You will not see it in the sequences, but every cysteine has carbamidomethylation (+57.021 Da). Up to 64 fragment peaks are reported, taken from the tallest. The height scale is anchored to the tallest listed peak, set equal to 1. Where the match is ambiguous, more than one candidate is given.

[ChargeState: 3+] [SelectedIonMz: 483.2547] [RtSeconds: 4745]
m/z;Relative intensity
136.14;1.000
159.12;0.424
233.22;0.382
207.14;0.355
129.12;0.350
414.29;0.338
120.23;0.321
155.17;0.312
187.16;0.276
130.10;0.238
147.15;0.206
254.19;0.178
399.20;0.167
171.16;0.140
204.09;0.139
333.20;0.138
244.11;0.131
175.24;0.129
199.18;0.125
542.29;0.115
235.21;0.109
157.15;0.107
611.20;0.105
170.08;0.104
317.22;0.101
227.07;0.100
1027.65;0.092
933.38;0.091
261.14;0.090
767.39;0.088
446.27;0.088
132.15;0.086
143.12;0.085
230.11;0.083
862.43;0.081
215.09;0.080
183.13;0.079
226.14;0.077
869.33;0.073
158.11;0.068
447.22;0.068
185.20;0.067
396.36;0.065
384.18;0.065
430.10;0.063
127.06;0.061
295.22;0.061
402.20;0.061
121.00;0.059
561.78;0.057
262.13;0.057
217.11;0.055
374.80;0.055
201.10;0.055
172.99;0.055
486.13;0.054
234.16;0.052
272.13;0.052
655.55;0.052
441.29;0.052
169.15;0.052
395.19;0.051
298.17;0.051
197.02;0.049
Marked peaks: y(1)-H2O 129.12, immonium Y 136.14, y(1) 147.15, immonium W 159.12, y(2)-NH3 187.16, y(2) 204.09, a(2) 207.14, b(2)-H2O 217.11, b(2) 235.21, y(3) 317.22, y(4)-H2O 396.36, y(4) 414.29, y(8)-H2O(2+) 441.29, y(5) 542.29, y(6) 655.55, y(10) 1027.65
Peptide candidates:
#1 YAWGADELKPLGK | 99%
Error: -5.8 ppm
Intensity explained: 43%
Backbone bonds with an ion: 8 of 12
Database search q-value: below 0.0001
From protein: alpha-1,2-Mannosidase (AB1Y20_010206, A0AB34K6S1)
Organism: Prymnesium parvum
Precursor neutral mass: 1446.742 Da
Residues whose order the peaks leave open: Y1-A2, G4-E7

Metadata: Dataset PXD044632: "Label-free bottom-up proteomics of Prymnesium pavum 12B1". The biological material was derived from Prymnesium parvum. Conditions of this sample: strain: 12B1; material: lyophilized cell pellet; extract: tryptic peptides (urea/SDS lysate). Enzyme: trypsin. Note that the data were acquired on Orbitrap Fusion with HCD fragmentation. MS2 resolution: low (0.5 m/z tolerance).